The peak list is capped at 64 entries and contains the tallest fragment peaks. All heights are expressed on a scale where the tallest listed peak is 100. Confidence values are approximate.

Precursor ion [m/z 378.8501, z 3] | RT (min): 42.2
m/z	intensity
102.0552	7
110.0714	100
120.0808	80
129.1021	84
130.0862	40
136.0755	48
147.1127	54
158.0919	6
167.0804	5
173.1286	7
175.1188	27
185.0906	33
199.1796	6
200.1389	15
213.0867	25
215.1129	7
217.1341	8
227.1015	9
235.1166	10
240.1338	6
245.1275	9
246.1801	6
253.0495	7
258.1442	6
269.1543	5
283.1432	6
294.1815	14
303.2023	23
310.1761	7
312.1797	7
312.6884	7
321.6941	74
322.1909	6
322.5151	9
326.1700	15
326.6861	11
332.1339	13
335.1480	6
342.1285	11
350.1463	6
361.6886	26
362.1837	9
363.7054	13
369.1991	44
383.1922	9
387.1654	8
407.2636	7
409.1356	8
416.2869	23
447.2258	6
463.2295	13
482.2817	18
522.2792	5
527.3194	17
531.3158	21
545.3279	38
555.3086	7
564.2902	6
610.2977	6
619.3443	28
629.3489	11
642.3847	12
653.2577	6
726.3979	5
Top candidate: C[+47.9847]EKPFLGHR
Estimated probability: 85%
Chemical formula: C48H75N15O15S | Precursor error: -0.3 ppm | Share of listed intensity explained: 29% | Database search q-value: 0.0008 | Neutral mass: 1133.528 Da | Residues whose order the peaks leave open: C1-K3
Annotation: 102.0552 -> immonium E | 110.0714 -> immonium H | 120.0808 -> immonium F | 158.0919 -> y(1)-NH3+ | 175.1188 -> y(1)+ | 253.0495 -> a(2)+ | 312.1797 -> y(2)+ | 363.7054 -> y(6)++ | 369.1991 -> y(3)+ | 409.1356 -> b(3)+ | 482.2817 -> y(4)+ | 629.3489 -> y(5)+ | 653.2577 -> b(5)+ | 726.3979 -> y(6)+

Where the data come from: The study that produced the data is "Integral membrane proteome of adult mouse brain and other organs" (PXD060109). The material is from Mus musculus. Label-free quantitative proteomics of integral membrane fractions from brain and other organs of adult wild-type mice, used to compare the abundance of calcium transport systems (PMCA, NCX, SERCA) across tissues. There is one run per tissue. Experimental condition: genotype: wild type; material: bladder; extract: integral membrane fraction (carbonate-extracted); time: adult. Enzyme: trypsin.